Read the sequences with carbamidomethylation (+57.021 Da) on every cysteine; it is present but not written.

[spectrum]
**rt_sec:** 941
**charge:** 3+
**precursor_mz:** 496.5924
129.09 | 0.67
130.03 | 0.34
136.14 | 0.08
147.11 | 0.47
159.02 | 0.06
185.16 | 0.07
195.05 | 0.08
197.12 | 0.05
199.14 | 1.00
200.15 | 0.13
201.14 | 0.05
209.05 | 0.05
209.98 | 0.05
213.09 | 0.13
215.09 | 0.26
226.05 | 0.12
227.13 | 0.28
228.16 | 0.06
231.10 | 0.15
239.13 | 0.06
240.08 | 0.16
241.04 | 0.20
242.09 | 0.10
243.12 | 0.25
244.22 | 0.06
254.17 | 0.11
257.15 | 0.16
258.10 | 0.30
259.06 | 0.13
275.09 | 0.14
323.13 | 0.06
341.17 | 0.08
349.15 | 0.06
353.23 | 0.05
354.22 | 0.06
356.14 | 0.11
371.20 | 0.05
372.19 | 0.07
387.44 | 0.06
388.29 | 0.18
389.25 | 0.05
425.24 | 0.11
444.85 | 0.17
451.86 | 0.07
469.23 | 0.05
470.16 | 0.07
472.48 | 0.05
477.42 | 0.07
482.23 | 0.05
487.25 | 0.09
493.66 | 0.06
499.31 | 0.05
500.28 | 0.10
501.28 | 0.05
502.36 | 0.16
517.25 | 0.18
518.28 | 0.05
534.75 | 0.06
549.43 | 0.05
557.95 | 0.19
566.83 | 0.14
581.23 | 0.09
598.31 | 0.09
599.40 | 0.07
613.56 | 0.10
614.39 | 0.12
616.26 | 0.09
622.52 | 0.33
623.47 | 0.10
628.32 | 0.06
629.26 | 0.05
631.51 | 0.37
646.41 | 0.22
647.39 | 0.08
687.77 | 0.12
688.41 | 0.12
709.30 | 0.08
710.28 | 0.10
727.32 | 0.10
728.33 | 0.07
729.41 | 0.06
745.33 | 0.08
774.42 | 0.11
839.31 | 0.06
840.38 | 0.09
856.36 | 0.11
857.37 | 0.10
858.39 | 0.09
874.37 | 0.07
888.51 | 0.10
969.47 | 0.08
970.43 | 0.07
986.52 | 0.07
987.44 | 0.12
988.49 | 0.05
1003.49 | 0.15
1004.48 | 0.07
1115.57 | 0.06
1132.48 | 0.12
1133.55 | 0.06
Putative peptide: LLEEDNKEELQK
Conf.: 99%
Next best: nothing close
Monoisotopic mass: 1486.7515 Da
Error: +2.6 ppm
Neutral mass: 1486.755 Da
Order not fixed by the main ion series: none
Peak annotations: 129.09 y1-H2O, 147.11 y1, 199.14 a2, 227.13 b2, 257.15 y2-H2O, 258.10 y2-NH3, 275.09 y2, 356.14 b3, 371.20 y3-NH3, 388.29 y3, 389.25 y3 isotope, 444.85 y7²⁺, 499.31 y4-H2O, 500.28 y4-NH3, 502.36 y8²⁺, 517.25 y4, 518.28 y4 isotope, 557.95 y9-H2O²⁺, 566.83 y9²⁺, 598.31 b10-H2O²⁺, 622.52 y10-H2O²⁺, 628.32 y5-H2O, 631.51 y10²⁺, 646.41 y5, 647.39 y5 isotope, 687.77 y11²⁺, 774.42 y6, 888.51 y7, 1003.49 y8, 1004.48 y8 isotope, 1132.48 y9, 1133.55 y9 isotope

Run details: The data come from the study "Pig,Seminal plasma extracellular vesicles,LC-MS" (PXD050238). The sample is from Sus scrofa domesticus. The sample: strain: Yorkshire; material: seminal plasma extracellular vesicles; extract: ultracentrifugation-isolated vesicles, urea lysis, FASP trypsin digest. Proteolysis: trypsin. MS2 spectra: HCD, acquired on Orbitrap Fusion. Fragments were measured at unit resolution, so match them within 0.5 m/z.